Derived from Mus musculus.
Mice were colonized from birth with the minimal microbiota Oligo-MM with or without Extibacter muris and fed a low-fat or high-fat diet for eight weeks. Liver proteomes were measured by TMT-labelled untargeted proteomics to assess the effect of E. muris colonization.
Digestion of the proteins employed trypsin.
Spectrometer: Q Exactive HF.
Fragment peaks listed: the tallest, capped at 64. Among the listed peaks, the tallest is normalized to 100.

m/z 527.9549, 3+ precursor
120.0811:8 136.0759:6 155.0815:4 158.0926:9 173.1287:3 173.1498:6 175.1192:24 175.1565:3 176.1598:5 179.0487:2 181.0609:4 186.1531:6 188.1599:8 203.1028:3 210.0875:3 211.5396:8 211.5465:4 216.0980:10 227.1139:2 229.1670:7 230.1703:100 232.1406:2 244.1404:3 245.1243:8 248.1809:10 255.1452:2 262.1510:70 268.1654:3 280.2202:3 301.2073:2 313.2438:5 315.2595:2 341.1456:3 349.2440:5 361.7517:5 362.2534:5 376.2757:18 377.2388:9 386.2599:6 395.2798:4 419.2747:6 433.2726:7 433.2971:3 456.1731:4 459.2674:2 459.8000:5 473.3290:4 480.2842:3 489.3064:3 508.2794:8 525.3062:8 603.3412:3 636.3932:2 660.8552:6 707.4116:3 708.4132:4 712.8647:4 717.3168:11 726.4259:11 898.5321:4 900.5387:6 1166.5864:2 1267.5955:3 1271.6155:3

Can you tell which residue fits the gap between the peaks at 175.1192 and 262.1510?
The observed gap, 87.0318, agrees with the residue mass of serine (S), 87.0320.

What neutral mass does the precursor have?
Result 1580.843 Da; calc: (m/z − 1.00728) × 3.

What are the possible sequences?
* (+229.16)-FMK(+229.16)PGGEN(+0.98)SR [99%]

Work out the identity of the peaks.
whole tag 230.1703
y2 262.1510
y1 175.1192
y7 717.3168
b1 377.2388
y1-17 158.0926
b2 508.2794
immonium F 120.0811
y2-17 245.1243
b3(2+) 433.2726
b8(2+) 660.8552
a1 349.2440
internal PGGEN(+0.98) 456.1731
internal PGGE 341.1456
a2 480.2842
y2-18 244.1404
b7(2+) 603.3412

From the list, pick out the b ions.
b1, b2, b3, b7 and b8.

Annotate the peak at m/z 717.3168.
That's y7 at m/z 717.3168, in other words the last 7 residues (PGGENSR), charge 1+.